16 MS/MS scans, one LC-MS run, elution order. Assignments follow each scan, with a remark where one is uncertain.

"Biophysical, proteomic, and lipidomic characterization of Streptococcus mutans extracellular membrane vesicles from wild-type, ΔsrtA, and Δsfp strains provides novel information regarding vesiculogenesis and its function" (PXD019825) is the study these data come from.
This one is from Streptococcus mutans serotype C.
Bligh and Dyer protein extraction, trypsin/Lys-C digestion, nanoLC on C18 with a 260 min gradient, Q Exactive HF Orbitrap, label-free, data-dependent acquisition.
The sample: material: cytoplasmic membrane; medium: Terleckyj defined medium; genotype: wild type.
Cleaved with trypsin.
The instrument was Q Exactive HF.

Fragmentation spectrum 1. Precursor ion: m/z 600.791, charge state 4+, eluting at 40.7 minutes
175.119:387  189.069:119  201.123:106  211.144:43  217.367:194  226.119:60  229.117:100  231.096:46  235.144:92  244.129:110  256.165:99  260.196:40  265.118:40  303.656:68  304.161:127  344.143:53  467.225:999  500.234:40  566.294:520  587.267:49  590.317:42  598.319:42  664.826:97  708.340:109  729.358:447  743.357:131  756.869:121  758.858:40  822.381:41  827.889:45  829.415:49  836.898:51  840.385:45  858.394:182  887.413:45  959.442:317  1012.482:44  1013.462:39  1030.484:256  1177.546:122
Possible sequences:
#1 GVVEDKDTKNHFATEYVYER - 0.99
Elemental formula: C106H158N28O36
Backbone bonds with an ion: 12 of 19
From protein: Aldehyde-alcohol dehydrogenase (adhE, A0AAX1K2M4)
Organism: Streptococcus mutans
Precursor neutral mass: 2399.135 Da
Residues the ladder does not order: G1-V3, E4-D5, K6-D7, T8-H11
Annotation: [(175.119, "y1"), (201.123, "int(VE-CO)"), (229.117, "int(VE)"), (231.096, "int(TE)"), (244.129, "int(DK)"), (256.165, "b3"), (304.161, "y2"), (344.143, "int(VED)"), (467.225, "y3"), (500.234, "b5"), (566.294, "y4"), (729.358, "y5"), (743.357, "b7"), (827.889, "b15-NH3^2+"), (840.385, "y6-H2O"), (858.394, "y6"), (959.442, "y7"), (1012.482, "y8-H2O"), (1013.462, "y8-NH3"), (1030.484, "y8"), (1177.546, "y9")]

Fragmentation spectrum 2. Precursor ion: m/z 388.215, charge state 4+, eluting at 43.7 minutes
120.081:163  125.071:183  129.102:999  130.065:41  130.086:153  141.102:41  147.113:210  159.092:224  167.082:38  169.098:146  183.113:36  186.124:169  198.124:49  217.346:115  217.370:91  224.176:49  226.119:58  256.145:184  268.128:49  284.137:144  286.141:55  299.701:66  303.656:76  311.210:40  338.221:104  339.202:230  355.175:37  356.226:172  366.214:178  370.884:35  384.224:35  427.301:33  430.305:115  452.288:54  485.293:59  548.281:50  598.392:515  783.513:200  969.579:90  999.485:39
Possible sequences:
#1 KINVPGEKEFFNK - 0.90
Elemental formula: C72H112N18O20
Backbone bonds with an ion: 3 of 12
Precursor neutral mass: 1548.831 Da
Residues the ladder does not order: K1-N3, P5-N12
Annotation: [(120.081, "Imm-F"), (129.102, "y1-H2O"), (130.086, "y1-NH3"), (147.113, "y1"), (224.176, "b2-H2O"), (338.221, "b3-H2O"), (339.202, "b3-NH3"), (356.226, "b3"), (548.281, "y9^2+")]
Likely interfering peptide: KAPSTPWGKPALGLK [z=4] - b4 384.224, y4 430.305, y6 598.392, y8 783.513

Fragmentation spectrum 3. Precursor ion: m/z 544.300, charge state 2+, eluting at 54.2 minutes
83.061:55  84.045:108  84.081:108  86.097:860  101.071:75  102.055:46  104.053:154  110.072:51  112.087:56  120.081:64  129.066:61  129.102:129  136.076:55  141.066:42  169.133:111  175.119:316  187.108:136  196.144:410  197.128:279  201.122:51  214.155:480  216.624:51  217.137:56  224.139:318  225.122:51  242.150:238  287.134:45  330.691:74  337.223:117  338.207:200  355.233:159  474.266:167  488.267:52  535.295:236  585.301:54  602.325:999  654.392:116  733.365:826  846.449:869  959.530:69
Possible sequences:
#1 QLLMGAGLER - 0.99
Elemental formula: C46H82N14O14S
Backbone bonds with an ion: 6 of 9
From protein: Aspartate--tRNA(Asp/Asn) ligase (aspS1, Q8DSG3)
Organism: Streptococcus mutans
Precursor neutral mass: 1086.585 Da
Residues the ladder does not order: G5-A6, G7-E9
Annotation: [(84.045, "Imm-E-H2O"), (86.097, "Imm-L/I"), (101.071, "a1"), (102.055, "Imm-E"), (104.053, "Imm-M"), (112.087, "Imm-R-NH3"), (129.066, "int(GA)"), (175.119, "y1"), (214.155, "a2"), (224.139, "b2-H2O"), (225.122, "b2-NH3"), (242.150, "b2"), (287.134, "y2-NH3"), (337.223, "b3-H2O"), (338.207, "b3-NH3"), (355.233, "b3"), (474.266, "y4"), (535.295, "prec-H2O^2+"), (585.301, "y6-NH3"), (602.325, "y6"), (733.365, "y7"), (846.449, "y8"), (959.530, "y9")]

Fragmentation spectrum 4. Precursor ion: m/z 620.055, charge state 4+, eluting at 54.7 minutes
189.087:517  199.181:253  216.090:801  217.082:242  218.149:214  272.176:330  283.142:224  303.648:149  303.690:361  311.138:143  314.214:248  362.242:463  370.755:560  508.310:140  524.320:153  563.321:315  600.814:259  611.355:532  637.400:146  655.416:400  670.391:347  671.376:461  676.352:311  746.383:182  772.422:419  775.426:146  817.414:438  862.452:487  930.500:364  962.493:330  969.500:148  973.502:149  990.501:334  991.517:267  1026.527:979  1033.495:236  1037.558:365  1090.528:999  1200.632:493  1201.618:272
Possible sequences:
#1 IWNDKHSYDEAKQSVEESLAK - 0.90
Elemental formula: C108H165N29O38
Backbone bonds with an ion: 5 of 20
From protein: Aldo/keto reductase (IGS65_003940, A0AAX1K4Q6)
Organism: Streptococcus mutans
Precursor neutral mass: 2476.191 Da
Residues the ladder does not order: I1-K12, E16-L19, A20-K21
Annotation: [(218.149, "y2"), (272.176, "a2"), (314.214, "y3-NH3"), (676.352, "y6"), (775.426, "y7"), (862.452, "y8"), (973.502, "y9-NH3"), (990.501, "y9")]
Likely interfering peptide: KADKVLIGGGM[Oxidation]TYTFLK [z=3] - y4 508.310, b6 655.416, y5 671.376, y6 772.422, y10 1090.528

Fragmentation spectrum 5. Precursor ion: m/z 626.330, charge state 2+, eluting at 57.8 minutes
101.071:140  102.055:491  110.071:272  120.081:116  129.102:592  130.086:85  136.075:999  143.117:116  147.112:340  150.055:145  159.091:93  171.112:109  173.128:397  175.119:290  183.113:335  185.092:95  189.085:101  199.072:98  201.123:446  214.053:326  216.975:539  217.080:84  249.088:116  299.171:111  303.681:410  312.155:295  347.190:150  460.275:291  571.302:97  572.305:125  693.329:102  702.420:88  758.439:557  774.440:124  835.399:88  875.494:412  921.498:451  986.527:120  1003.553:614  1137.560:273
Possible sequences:
#1 TM[Oxidation]QTMEIILR - 0.90
Elemental formula: C52H94N14O17S2
Backbone bonds with an ion: 4 of 9
Precursor neutral mass: 1250.645 Da
Residues the ladder does not order: T1-M2, M5-L9
Annotation: [(101.071, "Imm-Q"), (102.055, "Imm-E"), (175.119, "y1"), (185.092, "b2-CH4SO"), (249.088, "b2"), (774.440, "y6"), (875.494, "y7"), (986.527, "y8-NH3"), (1003.553, "y8")]
Likely interfering peptide: LSEYGLQLAEK [z=2] - y1 147.112, b2 201.123, y3 347.190, y4 460.275, y7 758.439, y8 921.498

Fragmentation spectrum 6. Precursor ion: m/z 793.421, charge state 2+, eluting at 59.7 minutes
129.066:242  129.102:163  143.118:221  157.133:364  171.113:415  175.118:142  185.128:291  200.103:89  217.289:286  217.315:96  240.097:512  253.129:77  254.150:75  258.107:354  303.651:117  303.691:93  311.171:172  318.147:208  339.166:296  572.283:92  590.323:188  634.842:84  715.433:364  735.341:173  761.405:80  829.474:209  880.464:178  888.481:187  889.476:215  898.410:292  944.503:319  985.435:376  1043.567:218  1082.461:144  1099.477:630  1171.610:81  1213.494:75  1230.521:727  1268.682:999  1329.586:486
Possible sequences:
#1 GLM[Oxidation]PGAVDNPSLSAIK - 0.90
Elemental formula: C68H116N18O23S
Backbone bonds with an ion: 6 of 15
From protein: Endolytic murein transglycosylase (mltG, A0AAX1K374)
Organism: Streptococcus mutans
Precursor neutral mass: 1584.827 Da
Residues the ladder does not order: G1-L2, P4-A6, P10-K16
Annotation: [(129.102, "y1-H2O"), (143.118, "a2"), (171.113, "b2"), (254.150, "b3-CH4SO"), (318.147, "b3"), (634.842, "y13^2+"), (715.433, "y7"), (829.474, "y8"), (944.503, "y9"), (1043.567, "y10"), (1268.682, "y13")]
Likely interfering peptide: EQVMNSYYYAYR [z=2] - y1 175.118, b2 258.107, y4 572.283, y5 735.341, y6 898.410, y7 985.435, y8 1099.477, y9 1230.521, y10 1329.586

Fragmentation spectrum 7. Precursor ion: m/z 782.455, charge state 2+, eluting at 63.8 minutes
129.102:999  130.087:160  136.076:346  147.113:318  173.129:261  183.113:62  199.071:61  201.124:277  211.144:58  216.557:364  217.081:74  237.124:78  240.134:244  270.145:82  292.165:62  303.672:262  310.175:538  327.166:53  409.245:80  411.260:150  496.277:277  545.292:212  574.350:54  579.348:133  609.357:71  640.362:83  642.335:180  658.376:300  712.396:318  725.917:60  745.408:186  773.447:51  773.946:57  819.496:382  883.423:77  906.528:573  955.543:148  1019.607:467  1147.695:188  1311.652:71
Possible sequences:
#1 LSSEKLSPLLSVYK - 0.99
Elemental formula: C72H122N16O22
Backbone bonds with an ion: 11 of 13
From protein: Aldehyde-alcohol dehydrogenase (adhE, A0AAX1K2M4)
Organism: Streptococcus mutans
Precursor neutral mass: 1562.895 Da
Residues the ladder does not order: S3-E4, P8-L9
Annotation: [(129.102, "y1-H2O"), (130.087, "y1-NH3"), (136.076, "Imm-Y"), (147.113, "y1"), (173.129, "a2"), (183.113, "b2-H2O"), (199.071, "int(SE-H2O)"), (201.124, "b2"), (211.144, "int(PL)"), (217.081, "int(SE)"), (270.145, "b3-H2O"), (292.165, "y2-H2O"), (310.175, "y2"), (409.245, "y3"), (411.260, "int(LSPL)"), (496.277, "y4"), (545.292, "b5"), (574.350, "y10^2+"), (609.357, "y5"), (640.362, "b6-H2O"), (658.376, "b6"), (725.917, "y13^2+"), (745.408, "b7"), (773.447, "prec-H2O^2+"), (773.946, "prec-NH3^2+"), (819.496, "y7"), (906.528, "y8"), (955.543, "b9"), (1019.607, "y9"), (1147.695, "y10")]

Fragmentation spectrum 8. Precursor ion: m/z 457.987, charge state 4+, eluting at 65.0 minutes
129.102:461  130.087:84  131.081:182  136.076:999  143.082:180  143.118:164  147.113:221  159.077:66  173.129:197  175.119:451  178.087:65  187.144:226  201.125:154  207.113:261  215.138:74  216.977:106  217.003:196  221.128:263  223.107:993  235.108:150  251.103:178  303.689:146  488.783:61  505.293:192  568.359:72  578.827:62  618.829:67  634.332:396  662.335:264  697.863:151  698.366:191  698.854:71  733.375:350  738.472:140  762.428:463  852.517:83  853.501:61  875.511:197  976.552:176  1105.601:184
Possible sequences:
#1 ISYAASMETIKEAMKR - 0.99
Elemental formula: C78H133N21O25S2
Backbone bonds with an ion: 12 of 15
From protein: Aminotransferase (IGS65_007805, A0AAX1K1Z3)
Organism: Streptococcus mutans
Precursor neutral mass: 1827.919 Da
Residues the ladder does not order: I1-S2, A13-K15
Annotation: [(131.081, "int(AS-CO)"), (136.076, "Imm-Y"), (143.082, "int(AA)"), (159.077, "int(AS)"), (173.129, "a2"), (175.119, "y1"), (187.144, "int(TI-CO)"), (201.125, "b2"), (207.113, "int(YA-CO)"), (215.138, "int(TI)"), (223.107, "int(SY-CO)"), (235.108, "int(YA)"), (251.103, "int(SY)"), (488.783, "y8^2+"), (505.293, "y4"), (618.829, "y10^2+"), (634.332, "y5"), (662.335, "y11^2+"), (697.863, "y12^2+"), (698.366, "y12^2+ isotope"), (733.375, "y13^2+"), (762.428, "y6"), (875.511, "y7"), (976.552, "y8"), (1105.601, "y9")]

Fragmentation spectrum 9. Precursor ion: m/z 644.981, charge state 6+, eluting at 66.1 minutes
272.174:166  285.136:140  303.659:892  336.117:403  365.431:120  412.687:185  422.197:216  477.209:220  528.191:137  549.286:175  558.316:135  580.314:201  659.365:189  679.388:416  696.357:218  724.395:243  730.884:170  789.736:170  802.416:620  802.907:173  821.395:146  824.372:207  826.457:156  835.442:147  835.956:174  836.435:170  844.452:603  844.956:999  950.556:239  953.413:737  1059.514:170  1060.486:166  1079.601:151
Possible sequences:
#1 FHHVSTDEVYGDLPLREDLPGHGEGPGEKFTAETK - 0.60
Precursor neutral mass: 3863.842 Da
Annotation: [(285.136, "b2"), (336.117, "int(YGD)"), (412.687, "b7^2+"), (422.197, "b3"), (477.209, "b8^2+"), (549.286, "y5"), (696.357, "y6"), (724.395, "int(PLREDL)"), (821.395, "y16^2+"), (824.372, "b7"), (953.413, "b8")]

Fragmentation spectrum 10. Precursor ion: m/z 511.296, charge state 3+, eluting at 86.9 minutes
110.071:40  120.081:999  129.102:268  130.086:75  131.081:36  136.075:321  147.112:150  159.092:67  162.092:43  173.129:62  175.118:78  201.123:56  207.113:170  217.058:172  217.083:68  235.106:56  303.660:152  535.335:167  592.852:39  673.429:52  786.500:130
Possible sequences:
#1 FSLDPSVIKADVLK - 0.90
Elemental formula: C71H118N16O21
Backbone bonds with an ion: 6 of 13
From protein: Penicillin-binding protein PBP1B (pbp1b, A0AAX1K2I8)
Organism: Streptococcus mutans
Precursor neutral mass: 1530.866 Da
Residues the ladder does not order: F1-S2, P5-V7, K9-L13
Annotation: [(120.081, "Imm-F"), (129.102, "y1-H2O"), (130.086, "y1-NH3"), (147.112, "y1"), (173.129, "int(SL-CO)"), (201.123, "int(SL)"), (207.113, "a2"), (235.106, "b2"), (535.335, "y10^2+"), (592.852, "y11^2+"), (673.429, "y6"), (786.500, "y7")]

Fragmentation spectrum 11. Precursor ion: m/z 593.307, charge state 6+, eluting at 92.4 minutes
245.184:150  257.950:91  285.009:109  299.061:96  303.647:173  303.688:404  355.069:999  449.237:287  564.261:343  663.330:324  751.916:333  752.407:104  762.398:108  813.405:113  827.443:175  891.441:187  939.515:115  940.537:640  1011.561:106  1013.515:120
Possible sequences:
#1 QVILTDHNEFQQSIADIREVEVVEVVDHHR - 0.60
Precursor neutral mass: 3553.798 Da
Annotation: [(449.237, "y3"), (564.261, "y4"), (663.330, "y5"), (762.398, "y6"), (891.441, "y7")]

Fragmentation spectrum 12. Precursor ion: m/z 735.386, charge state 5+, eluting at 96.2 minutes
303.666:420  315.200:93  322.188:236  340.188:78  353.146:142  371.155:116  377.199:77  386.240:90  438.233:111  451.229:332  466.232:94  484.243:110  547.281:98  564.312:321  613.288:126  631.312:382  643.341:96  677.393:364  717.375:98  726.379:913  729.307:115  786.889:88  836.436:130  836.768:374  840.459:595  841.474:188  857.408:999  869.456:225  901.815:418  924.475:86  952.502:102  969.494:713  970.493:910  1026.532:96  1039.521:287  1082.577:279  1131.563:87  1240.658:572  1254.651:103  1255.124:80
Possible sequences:
#1 KIMEEPELPVSATC[Carbamidomethyl]VRVPILFSHSEAVYIETK - 0.90
Elemental formula: C165H266N40O50S2
Backbone bonds with an ion: 9 of 31
From protein: Aspartate-semialdehyde dehydrogenase (asd, P10539)
Organism: Streptococcus mutans
Precursor neutral mass: 3671.894 Da
Residues the ladder does not order: K1-E5, P6-E7, S11-I19, L20-H23, E25-I29, E30-K32
Annotation: [(340.188, "int(PEL)"), (377.199, "y3"), (631.312, "b5"), (717.375, "b19^3+"), (836.436, "y22^3+"), (836.768, "y22^3+ isotope"), (857.408, "b7"), (869.456, "y23^3+"), (901.815, "y24^3+"), (952.502, "y8"), (970.493, "b8"), (1039.521, "y9"), (1240.658, "b22-NH3^2+")]

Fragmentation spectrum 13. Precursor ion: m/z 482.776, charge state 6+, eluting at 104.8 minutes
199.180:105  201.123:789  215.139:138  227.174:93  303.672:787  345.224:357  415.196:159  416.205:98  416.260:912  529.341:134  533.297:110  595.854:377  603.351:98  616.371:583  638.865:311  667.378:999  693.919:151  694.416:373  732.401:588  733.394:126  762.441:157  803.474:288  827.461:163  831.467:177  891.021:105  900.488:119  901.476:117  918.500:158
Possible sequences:
#1 IWDILEEVIKEHPVLLNRAPTLHR - 0.60
Precursor neutral mass: 2890.612 Da
Annotation: [(303.672, "y5-NH3^2+"), (415.196, "b3"), (595.854, "y10^2+"), (693.919, "y12^2+"), (762.441, "y13^2+"), (891.021, "y15^2+")]

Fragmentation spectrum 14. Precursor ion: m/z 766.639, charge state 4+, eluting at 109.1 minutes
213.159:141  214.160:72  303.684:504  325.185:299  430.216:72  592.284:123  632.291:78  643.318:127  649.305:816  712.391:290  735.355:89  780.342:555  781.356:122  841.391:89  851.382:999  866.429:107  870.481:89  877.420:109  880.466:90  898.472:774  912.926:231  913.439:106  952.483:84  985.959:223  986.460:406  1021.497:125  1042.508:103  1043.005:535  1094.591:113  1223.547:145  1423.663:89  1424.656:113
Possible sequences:
#1 VGVKEAGAWPVQFGTITVSDGIAMGTQGMR - 0.90
Elemental formula: C134H215N37O41S2
Backbone bonds with an ion: 10 of 29
From protein: Dihydroxy-acid dehydratase (ilvD, Q8DRT7)
Organism: Streptococcus mutans
Precursor neutral mass: 3062.527 Da
Residues the ladder does not order: V1-A8, P10-V11, Q12-I16, T17-V18, S19-D20, G21-I22, T26-R30
Annotation: [(325.185, "int(PVQ)"), (592.284, "y5"), (649.305, "y6"), (712.391, "b8"), (780.342, "y7"), (851.382, "y8"), (870.481, "a9"), (880.466, "b9-H2O"), (898.472, "b9"), (912.926, "y18-NH3^2+"), (1021.497, "y10"), (1094.591, "b11"), (1223.547, "y12"), (1423.663, "y14"), (1424.656, "y14 isotope")]

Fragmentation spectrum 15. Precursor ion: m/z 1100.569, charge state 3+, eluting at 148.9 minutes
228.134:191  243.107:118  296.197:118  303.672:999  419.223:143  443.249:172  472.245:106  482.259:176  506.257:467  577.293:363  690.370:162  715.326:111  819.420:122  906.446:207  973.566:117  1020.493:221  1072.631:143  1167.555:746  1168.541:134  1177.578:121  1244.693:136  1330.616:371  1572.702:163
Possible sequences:
#1 LTLDLEFQKGVEQILNQYFNSELASGNTK - 0.90
Elemental formula: C147H231N37O49
Backbone bonds with an ion: 12 of 28
From protein: Penicillin-binding protein PBP2B (pbp2b, A0AAX1JZC5)
Organism: Streptococcus mutans
Precursor neutral mass: 3298.685 Da
Residues the ladder does not order: L1-D4, L5-V11, E12-L15, N16-Q17, G26-K29
Annotation: [(228.134, "int(LN)"), (243.107, "int(NQ)"), (419.223, "y4"), (443.249, "b4"), (506.257, "y5"), (577.293, "y6"), (690.370, "y7"), (819.420, "y8"), (906.446, "y9"), (1020.493, "y10"), (1167.555, "y11"), (1244.693, "b11"), (1330.616, "y12"), (1572.702, "y14")]

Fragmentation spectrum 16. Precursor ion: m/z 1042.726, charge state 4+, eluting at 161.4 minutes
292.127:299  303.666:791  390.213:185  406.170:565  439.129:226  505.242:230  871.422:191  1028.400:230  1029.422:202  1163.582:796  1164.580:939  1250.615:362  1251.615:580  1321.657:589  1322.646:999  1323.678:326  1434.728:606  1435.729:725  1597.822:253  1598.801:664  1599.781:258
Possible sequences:
#1 YQNIAC[Carbamidomethyl]YDMLDDFFNDAFDVLYIASPNALHFEHAK - 0.60
Precursor neutral mass: 4166.875 Da
Annotation: [(292.127, "b2"), (406.170, "b3"), (1028.400, "b8"), (1163.582, "y10"), (1164.580, "y10 isotope"), (1250.615, "y11"), (1251.615, "y22-NH3^2+"), (1321.657, "y12"), (1434.728, "y13"), (1435.729, "y13 isotope"), (1597.822, "y14")]